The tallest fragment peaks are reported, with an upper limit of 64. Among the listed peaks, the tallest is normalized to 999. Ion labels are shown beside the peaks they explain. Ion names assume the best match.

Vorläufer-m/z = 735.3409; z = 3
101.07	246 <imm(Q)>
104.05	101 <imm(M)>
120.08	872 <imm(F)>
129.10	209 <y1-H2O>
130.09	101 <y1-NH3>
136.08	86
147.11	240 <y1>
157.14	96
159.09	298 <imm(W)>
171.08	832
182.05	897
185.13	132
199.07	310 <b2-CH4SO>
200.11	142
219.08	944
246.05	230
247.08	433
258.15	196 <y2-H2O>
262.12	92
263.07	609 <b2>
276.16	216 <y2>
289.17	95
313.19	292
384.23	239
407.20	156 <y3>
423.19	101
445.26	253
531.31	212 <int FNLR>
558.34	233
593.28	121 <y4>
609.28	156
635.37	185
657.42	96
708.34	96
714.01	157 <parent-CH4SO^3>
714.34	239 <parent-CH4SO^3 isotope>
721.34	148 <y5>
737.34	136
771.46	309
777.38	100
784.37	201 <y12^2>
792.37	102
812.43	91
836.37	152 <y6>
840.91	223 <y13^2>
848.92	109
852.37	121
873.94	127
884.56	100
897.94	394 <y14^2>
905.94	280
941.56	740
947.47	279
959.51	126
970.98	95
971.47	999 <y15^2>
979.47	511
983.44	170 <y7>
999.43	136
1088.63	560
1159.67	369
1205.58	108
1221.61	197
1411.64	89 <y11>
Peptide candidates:
1) DM(+15.99)FNLRPTTEFDQWMEK | 0.65
2) DMFNLRPTTEFDQWM(+15.99)EK | 0.30
Localization is not certain.

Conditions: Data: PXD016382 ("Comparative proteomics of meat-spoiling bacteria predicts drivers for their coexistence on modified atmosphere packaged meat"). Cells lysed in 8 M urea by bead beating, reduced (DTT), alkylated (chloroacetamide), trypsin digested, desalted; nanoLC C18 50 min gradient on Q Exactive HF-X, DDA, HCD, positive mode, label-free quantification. Sample conditions: material: bacterial cells; medium: meat simulation medium; time: exponential growth phase. Enzymatic digestion was performed using trypsin. Fragmentation: HCD; instrument: Q Exactive HF-X.